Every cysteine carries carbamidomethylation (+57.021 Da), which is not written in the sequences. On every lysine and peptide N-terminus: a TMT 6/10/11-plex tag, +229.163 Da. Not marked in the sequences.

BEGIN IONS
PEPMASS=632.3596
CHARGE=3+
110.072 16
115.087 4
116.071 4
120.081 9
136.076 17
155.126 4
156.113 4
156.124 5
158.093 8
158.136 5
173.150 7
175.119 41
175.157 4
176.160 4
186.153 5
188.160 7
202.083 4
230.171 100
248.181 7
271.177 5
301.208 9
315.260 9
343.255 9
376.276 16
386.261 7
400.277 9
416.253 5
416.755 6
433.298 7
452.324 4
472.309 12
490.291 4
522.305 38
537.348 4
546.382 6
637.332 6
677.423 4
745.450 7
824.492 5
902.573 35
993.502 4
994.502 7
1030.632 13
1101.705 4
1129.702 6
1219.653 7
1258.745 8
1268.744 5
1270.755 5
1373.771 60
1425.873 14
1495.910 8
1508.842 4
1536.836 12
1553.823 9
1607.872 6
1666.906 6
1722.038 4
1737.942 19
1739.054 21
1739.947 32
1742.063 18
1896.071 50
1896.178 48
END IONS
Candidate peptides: {"ISKDQVEDYALR": "99%"}
Elemental formula: C78[13C]8H141N19[15N]2O26 | Mass error: +0.2 ppm | Intensity explained: 46% | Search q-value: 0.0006 | Protein: Methionine synthase (MTR, Q99707) | Residues: 1233-1244 | Species: Homo sapiens
Interpreted peaks:
136.076  imm. Y
158.093  y1-NH3
175.119  y1
230.171  cleaved tag
271.177  y2-NH3
315.260  a1
343.255  b1
522.305  y4
637.332  y5
902.573  b4
993.502  y8
1030.632  b5
1101.705  a6
1129.702  b6
1258.745  b7
1373.771  b8
1508.842  a9
1536.836  b9
1607.872  b10

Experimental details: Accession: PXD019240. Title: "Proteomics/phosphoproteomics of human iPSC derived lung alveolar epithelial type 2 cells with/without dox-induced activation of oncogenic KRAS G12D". The sample was obtained from Homo sapiens. Sample details: strain: iPSC line with NKX2-1 GFP and SFTPC tdTomato reporters; material: iPSC-derived alveolar epithelial type 2 cells; genotype: doxycycline-inducible KRAS G12D in AAVS1; extract: whole proteome; tmt mix: doxycycline vs vehicle. Digest: trypsin. Recorded on Q Exactive HF-X. Multiply charged fragments may be listed at their singly charged m/z, since the data were charge-deconvoluted.